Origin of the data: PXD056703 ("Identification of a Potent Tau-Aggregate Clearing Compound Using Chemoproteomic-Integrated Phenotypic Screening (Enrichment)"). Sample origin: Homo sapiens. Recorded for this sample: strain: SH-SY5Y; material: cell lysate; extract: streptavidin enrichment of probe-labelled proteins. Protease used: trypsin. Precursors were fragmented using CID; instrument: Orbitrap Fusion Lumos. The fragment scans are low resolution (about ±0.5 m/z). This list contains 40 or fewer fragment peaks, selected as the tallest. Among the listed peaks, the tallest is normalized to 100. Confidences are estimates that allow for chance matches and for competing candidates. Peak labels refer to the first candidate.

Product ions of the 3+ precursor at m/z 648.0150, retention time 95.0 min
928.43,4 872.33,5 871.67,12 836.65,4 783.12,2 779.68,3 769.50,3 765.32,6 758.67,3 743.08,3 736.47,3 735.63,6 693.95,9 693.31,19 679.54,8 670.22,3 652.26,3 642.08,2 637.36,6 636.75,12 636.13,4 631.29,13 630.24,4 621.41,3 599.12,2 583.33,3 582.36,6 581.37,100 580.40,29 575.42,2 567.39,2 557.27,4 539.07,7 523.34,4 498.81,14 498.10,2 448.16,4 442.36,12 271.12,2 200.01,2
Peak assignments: y_6(2+) (442.36), y_7(2+) +I (498.81), y_8(2+) +Y (580.40), y_10(2+) +LI (693.31), y_11(2+) +V (743.08), y_13(2+) +PC(+57.02) (871.67), y_13(3+) (581.37), b_5 (557.27), b_6 +L (670.22), y_5-NH3 (769.50), b_6-H2O (652.26), b_8-H2O (928.43), y_9(2+) or b_11(2+) (636.75)
Potential peptides:
1. EAPC(+57.02)VLIYIPDGHTK(+229.16): 0.99
Modifications: carbamidomethylation on C4 and a TMT 6/10/11-plex tag on K15; Molecular formula: C85[13C]4H141N20[15N]O25S; Theoretical neutral mass: 1941.0233 Da; Precursor mass error: -0.1 ppm; Explained intensity: 65%; Backbone bonds with an ion: 7 of 14; Protein: Bifunctional glutamate/proline--tRNA ligase (EPRS1, P07814); Residues: 694-708; Order not shown by the fragments: E1-A2, P3-C4, P10-K15